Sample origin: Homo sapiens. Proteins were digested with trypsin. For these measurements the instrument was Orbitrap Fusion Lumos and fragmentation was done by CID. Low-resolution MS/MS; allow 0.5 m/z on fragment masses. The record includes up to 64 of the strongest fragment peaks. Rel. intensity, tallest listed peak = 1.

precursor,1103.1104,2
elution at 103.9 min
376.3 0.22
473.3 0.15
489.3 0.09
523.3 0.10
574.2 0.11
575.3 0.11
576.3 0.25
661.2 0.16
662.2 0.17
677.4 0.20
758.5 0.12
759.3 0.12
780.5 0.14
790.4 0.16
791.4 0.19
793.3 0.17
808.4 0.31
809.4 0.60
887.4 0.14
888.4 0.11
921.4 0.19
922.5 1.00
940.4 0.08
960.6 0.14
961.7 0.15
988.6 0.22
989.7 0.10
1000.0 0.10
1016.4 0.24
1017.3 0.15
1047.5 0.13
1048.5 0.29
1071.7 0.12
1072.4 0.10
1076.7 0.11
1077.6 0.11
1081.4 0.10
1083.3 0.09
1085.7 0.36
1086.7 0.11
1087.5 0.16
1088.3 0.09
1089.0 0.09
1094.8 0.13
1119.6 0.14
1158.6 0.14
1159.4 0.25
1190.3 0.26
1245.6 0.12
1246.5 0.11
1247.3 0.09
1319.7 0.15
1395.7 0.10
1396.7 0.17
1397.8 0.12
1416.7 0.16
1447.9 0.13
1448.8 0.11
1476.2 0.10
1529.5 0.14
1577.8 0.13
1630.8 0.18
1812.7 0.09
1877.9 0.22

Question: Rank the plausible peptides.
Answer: (+229.16)-VNWEEEAASGLLTSLK(+229.16) 99%

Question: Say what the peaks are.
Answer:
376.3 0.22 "y1"
473.3 0.15 "unknown"
489.3 0.09 "y2"
523.3 0.10 "unknown"
574.2 0.11 "unknown"
575.3 0.11 "unknown"
576.3 0.25 "y3"
661.2 0.16 "unknown"
662.2 0.17 "unknown"
677.4 0.20 "y4"
758.5 0.12 "b4"
759.3 0.12 "unknown"
780.5 0.14 "unknown"
790.4 0.16 "y5"
791.4 0.19 "unknown"
793.3 0.17 "unknown"
808.4 0.31 "unknown"
809.4 0.60 "unknown"
887.4 0.14 "b5"
888.4 0.11 "unknown"
921.4 0.19 "unknown"
922.5 1.00 "unknown"
940.4 0.08 "unknown"
960.6 0.14 "y7"
961.7 0.15 "unknown"
988.6 0.22 "a6"
989.7 0.10 "unknown"
1000.0 0.10 "unknown"
1016.4 0.24 "b6"
1017.3 0.15 "b6 M+1"
1047.5 0.13 "y8"
1048.5 0.29 "unknown"
1071.7 0.12 "unknown"
1072.4 0.10 "unknown"
1076.7 0.11 "unknown"
1077.6 0.11 "unknown"
1081.4 0.10 "unknown"
1083.3 0.09 "unknown"
1085.7 0.36 "unknown"
1086.7 0.11 "unknown"
1087.5 0.16 "b7"
1088.3 0.09 "b7 M+1"
1089.0 0.09 "unknown"
1094.8 0.13 "unknown"
1119.6 0.14 "unknown"
1158.6 0.14 "b8"
1159.4 0.25 "unknown"
1190.3 0.26 "unknown"
1245.6 0.12 "b9"
1246.5 0.11 "b9 M+1"
1247.3 0.09 "unknown"
1319.7 0.15 "unknown"
1395.7 0.10 "unknown"
1396.7 0.17 "unknown"
1397.8 0.12 "unknown"
1416.7 0.16 "unknown"
1447.9 0.13 "y12"
1448.8 0.11 "y12 M+1"
1476.2 0.10 "unknown"
1529.5 0.14 "unknown"
1577.8 0.13 "unknown"
1630.8 0.18 "unknown"
1812.7 0.09 "b15-NH3"
1877.9 0.22 "unknown"